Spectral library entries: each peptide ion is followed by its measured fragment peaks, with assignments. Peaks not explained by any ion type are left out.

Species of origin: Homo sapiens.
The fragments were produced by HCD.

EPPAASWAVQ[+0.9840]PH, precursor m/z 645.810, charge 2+
110.07; 135 [immonium H]
141.10; 167 [internal-PA-CO]
156.08; 385 [y1]
169.10; 343 [internal-PA]
199.11; 247 [a2]
209.09; 364 [b2-H2O]
227.10; 79 [b2]
235.12; 431 [y2-H2O]
240.13; 202 [internal-PAA]
253.13; 1000 [y2]
306.14; 443 [b3-H2O]
327.17; 110 [internal-PAAS]
345.15; 80 [internal-ASW]
364.16; 290 [y3-H2O]
377.18; 339 [b4-H2O]
382.17; 136 [y3]
444.22; 35 [internal-SWAV]
448.22; 176 [b5-H2O]
481.24; 118 [y4]
532.76; 76 [y10^2+]
535.25; 78 [b6-H2O]
552.28; 198 [y5]
581.29; 108 [y11^2+]
584.28; 85 [internal-PAASWA]
738.36; 135 [y6]
825.39; 222 [y7]
896.42; 136 [y8]
909.44; 47 [b9]
967.47; 67 [y9]
1064.52; 187 [y10]
Chance of being right: 99%